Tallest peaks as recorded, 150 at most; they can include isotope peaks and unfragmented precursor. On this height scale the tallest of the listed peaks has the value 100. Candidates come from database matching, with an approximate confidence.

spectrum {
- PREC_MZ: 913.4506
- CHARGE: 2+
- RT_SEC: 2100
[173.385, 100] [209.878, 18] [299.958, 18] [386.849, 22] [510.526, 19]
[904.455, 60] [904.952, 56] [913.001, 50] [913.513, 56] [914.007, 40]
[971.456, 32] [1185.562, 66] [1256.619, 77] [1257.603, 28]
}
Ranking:
* QEQAIATLYC(+57.02)MQTLR | 60%
* another sequence or form | 40%
Peak identities:
1256.619	y10+
1185.562	y9+
904.455	p-H2O++
904.952	p-H2O++ iso1
971.456	y7+

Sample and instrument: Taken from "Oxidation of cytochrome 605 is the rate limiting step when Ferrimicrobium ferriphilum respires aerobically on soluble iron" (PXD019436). The origin of the sample is Ferrimicrobium acidiphilum DSM 19497. Sample conditions: strain: DSM 19497; material: cells. Cleavage enzyme: trypsin. Fragment spectra were generated by HCD and measured on Orbitrap Fusion.